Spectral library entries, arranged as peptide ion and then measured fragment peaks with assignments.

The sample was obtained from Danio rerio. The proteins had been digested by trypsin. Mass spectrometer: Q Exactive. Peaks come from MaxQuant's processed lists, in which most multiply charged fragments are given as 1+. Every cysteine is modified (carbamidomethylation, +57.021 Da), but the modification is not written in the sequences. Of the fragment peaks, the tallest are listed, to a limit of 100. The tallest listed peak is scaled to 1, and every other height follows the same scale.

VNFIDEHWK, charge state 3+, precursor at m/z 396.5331
102.055  0.02 immonium E
103.055  0.02
110.072  0.24 immonium H
113.071  0.10
114.092  0.03
120.081  1.00 immonium F
123.118  0.08
127.086  0.04
129.102  0.19 y(1)-H2O
130.065  0.10
130.086  0.15 y(1)-NH3
131.081  0.25
133.076  0.11
133.086  0.08
136.062  0.10
136.076  0.05
140.143  0.04
141.066  0.02
141.102  0.03
143.118  0.03
147.113  0.27 y(1)
149.071  0.08
156.138  0.10
159.076  0.20
159.091  0.08 immonium W
169.097  0.14
170.154  0.03
172.076  0.02
173.128  0.08
175.087  0.07
175.119  0.07
183.113  0.02
185.115  0.03
186.124  0.04 a(2)
187.143  0.03
197.092  0.12 b(2)-NH3
197.129  0.10
199.180  0.05
200.071  0.02
201.123  0.07
214.118  0.15 b(2)
215.138  0.06
217.097  0.13
221.102  0.03
228.134  0.08
229.118  0.03
233.165  0.38
234.124  0.59
245.092  0.19
249.047  0.02
249.072  0.03
249.095  0.06
254.149  0.11
260.197  0.10
262.118  0.19
267.030  0.30
267.107  0.10
284.056  0.76
296.056  0.34
296.106  0.07
309.195  0.07
316.165  0.05 y(2)-NH3
324.146  0.09
330.182  0.19
333.192  0.25 y(2)
364.124  0.05 internal DEH-H2O
375.202  0.16 internal NFI
379.123  0.05
379.294  0.03
382.136  0.30 internal DEH
407.266  0.08
408.224  0.21
429.252  0.03
435.270  0.03
453.188  0.04 internal EHW
462.233  0.03
467.224  0.04
470.252  0.15 y(3)
495.220  0.08 internal IDEH
506.731  0.02
521.308  0.36
527.738  0.03
532.282  0.03
549.314  0.11
568.214  0.10 internal DEHW
581.281  0.14 y(4)-H2O
599.291  0.13 y(4)
634.392  0.35
653.301  0.07
681.293  0.05
696.307  0.08 y(5)-H2O
714.319  0.94 y(5)
721.423  0.26
731.406  0.03
827.404  0.53 y(6)
837.388  0.05 b(7)-H2O
974.470  0.08 y(7)
984.455  0.02
985.453  0.03
1071.488  0.10 y(8)-NH3
How sure: very strong, 99%